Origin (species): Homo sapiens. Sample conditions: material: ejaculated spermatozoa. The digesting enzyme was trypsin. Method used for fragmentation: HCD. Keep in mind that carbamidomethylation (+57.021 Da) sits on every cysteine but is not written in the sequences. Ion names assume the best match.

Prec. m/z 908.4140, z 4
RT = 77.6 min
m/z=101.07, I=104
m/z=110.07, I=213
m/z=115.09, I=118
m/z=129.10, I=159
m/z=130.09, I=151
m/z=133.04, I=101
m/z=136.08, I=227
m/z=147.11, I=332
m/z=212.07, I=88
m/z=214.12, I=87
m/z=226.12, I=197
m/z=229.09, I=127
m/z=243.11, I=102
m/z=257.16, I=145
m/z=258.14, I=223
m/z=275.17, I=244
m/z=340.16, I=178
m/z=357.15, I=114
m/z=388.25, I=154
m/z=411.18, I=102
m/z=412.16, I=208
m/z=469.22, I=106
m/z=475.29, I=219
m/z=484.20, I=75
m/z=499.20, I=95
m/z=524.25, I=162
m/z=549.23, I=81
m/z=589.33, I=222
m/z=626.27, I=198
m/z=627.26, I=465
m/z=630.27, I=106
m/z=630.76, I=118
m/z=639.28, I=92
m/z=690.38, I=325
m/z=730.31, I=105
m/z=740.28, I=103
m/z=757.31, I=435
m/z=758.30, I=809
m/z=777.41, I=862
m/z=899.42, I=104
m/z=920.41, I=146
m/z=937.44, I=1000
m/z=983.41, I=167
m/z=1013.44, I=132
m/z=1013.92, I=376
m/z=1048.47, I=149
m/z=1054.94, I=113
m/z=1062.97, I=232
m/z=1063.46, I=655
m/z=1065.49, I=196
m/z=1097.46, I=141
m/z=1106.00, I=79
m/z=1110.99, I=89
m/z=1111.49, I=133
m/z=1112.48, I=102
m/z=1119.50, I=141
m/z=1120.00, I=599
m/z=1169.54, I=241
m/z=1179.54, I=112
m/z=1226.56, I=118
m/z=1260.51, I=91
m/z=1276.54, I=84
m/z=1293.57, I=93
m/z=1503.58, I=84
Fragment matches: 147.11 y1 +K; 275.17 y2 +Q; 388.25 y3 +L; 475.29 y4 +S; 589.33 y5 +N; 690.38 y6 +T; 777.41 y7 +S; 937.44 y8 +C; 469.22 y8^2+; 1065.49 y9 +Q; 1179.54 y10 +N; 1293.57 y11 +N; 411.18 b3 +CIH; 626.27 b6 +SGA; 757.31 b7 +M; 983.41 b9 +PQ[Deamidated]; 1097.46 b10 +N; 549.23 b10^2+; 1260.51 b11 +Y; 630.76 b11^2+; 1503.58 b13 +QD; 1013.92 b18^2+; 1063.46 b19^2+ +V; 1120.00 b20^2+ +I; 1169.54 b21^2+ +V; 1226.56 b22^2+ +N; 1119.50 b30^3+; 129.10 y1-H2O; 130.09 y1-NH3; 257.16 y2-H2O; 258.14 y2-NH3; 920.41 y8-NH3; 1048.47 y9-NH3; 524.25 y9-H2O^2+; 1276.54 y11-NH3; 1054.94 b19-NH3^2+; 1110.99 b20-H2O^2+; 1111.49 b20-NH3^2+; 133.04 a1; 214.12 internal-VN; 229.09 internal-NN; 243.11 internal-NQ; 357.15 internal-NNQ; 101.07 Q immonium; 110.07 H immonium; 136.08 Y immonium
Likeliest peptide: CIHSGAMPQ[Deamidated]NYQDSLGHEVIVNNQCSTNSLQK
ID confidence: moderate, 80%
Next best: CIHSGAMPQN[Deamidated]YQDSLGHEVIVNNQCSTNSLQK - very low, 20%
Organism: Homo sapiens
Neutral mass: 3629.627 Da